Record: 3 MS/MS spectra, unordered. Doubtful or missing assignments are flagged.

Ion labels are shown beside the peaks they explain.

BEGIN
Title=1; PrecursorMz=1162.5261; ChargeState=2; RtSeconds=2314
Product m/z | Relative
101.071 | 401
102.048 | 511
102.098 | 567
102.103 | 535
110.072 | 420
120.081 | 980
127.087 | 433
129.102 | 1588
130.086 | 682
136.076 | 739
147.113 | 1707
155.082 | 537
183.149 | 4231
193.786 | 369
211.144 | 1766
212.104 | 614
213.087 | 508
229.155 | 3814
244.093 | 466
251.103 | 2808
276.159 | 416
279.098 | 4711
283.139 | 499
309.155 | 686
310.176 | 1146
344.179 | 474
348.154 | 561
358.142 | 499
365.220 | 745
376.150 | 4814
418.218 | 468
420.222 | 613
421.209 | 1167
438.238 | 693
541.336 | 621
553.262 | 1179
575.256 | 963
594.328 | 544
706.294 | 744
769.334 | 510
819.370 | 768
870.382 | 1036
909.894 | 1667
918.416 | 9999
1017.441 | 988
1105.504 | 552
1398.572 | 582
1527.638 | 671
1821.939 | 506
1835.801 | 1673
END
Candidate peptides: no peptide assigned

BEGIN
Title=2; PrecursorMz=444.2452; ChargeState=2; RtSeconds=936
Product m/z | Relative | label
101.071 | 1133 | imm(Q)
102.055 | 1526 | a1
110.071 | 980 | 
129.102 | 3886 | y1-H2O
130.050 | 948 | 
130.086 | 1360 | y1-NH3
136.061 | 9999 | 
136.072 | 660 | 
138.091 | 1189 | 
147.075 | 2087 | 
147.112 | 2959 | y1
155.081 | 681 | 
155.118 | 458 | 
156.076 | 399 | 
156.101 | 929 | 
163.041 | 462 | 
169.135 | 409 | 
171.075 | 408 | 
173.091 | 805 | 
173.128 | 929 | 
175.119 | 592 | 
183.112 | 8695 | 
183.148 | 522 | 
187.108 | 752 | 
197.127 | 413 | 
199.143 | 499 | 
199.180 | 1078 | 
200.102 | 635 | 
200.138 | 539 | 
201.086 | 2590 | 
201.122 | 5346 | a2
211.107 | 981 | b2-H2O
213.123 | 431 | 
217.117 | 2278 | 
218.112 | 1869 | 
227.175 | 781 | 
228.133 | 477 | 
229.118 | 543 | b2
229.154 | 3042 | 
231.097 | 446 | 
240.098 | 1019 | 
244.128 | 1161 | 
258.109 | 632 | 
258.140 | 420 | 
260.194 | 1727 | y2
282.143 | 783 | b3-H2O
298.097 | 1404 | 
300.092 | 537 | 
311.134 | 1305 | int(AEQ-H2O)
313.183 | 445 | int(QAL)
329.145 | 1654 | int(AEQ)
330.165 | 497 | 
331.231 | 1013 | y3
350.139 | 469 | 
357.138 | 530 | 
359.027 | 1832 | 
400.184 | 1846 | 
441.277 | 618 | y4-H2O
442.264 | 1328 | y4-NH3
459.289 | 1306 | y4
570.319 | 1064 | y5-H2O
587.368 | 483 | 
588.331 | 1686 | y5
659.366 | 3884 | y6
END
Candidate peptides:
* EVAEQALK (98%)

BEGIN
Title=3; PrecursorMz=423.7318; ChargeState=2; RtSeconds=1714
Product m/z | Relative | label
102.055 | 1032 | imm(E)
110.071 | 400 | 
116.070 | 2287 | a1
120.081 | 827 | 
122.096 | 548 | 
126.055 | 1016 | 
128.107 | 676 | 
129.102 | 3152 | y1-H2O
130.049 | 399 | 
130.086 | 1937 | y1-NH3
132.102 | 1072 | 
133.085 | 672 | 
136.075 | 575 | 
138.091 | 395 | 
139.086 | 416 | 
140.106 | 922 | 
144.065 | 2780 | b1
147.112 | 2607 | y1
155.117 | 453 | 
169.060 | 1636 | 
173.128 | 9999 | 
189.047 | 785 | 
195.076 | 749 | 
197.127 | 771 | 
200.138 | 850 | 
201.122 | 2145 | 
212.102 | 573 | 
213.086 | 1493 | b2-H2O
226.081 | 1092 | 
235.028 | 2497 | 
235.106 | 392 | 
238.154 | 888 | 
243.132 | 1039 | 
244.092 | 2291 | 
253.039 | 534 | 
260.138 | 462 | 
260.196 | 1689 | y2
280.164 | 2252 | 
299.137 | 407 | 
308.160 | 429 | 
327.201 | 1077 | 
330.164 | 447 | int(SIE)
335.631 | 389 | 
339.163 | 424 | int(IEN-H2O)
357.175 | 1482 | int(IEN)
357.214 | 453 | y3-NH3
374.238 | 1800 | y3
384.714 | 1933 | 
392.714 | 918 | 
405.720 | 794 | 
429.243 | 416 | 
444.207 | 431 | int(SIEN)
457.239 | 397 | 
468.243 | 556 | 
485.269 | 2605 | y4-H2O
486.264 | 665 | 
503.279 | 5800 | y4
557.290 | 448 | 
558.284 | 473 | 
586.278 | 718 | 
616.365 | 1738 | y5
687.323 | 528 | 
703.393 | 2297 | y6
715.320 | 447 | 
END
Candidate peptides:
* [Acetyl]-TSIENLK (98%)

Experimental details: Material from Saccharomycopsis capsularis was analysed. Digest: trypsin. Note that the data were acquired on Q Exactive with HCD fragmentation.